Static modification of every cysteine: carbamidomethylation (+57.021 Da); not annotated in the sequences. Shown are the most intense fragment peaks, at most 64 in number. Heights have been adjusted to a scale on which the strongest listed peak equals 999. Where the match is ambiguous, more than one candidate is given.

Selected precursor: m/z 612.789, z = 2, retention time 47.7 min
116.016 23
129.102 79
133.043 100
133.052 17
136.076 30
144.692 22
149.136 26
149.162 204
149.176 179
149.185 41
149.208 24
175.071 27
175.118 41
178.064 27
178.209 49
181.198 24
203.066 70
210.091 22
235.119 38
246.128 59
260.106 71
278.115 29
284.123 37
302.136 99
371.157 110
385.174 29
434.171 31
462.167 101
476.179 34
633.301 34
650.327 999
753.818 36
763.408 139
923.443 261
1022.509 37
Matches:
#1 SDVCIPSQYR (very high, 99%)
PTMs: only the fixed ones
Monoisotopic mass: 1223.5605 Da
Share of listed intensity explained: 66%
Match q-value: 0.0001
Order not fixed by the main ion series: S1-D2, P6-Y9
What each peak is: 650.327 y5 | 923.443 y7 | 763.408 y6 | 462.167 b4 | 133.043 immonium C(cam) | 302.136 b3 | 260.106 int(VC) | 203.066 b2 | 175.118 y1 | 1022.509 y8 | 284.123 b3-H2O | 633.301 y5-NH3 | 434.171 a4 | 136.076 immonium Y | 175.071 a2

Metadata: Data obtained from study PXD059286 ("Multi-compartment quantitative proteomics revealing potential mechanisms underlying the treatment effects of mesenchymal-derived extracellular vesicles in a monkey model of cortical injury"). The sample is from Macaca mulatta. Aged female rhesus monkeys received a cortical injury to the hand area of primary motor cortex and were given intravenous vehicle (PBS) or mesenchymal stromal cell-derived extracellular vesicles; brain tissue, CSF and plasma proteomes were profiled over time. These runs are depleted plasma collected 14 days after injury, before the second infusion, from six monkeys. The sample: material: depleted plasma; health: cortical injury of primary motor cortex; time: 14 days after injury (before second infusion). The enzyme used for digestion was trypsin. Mass spectrometer Orbitrap Fusion Lumos, fragmentation HCD.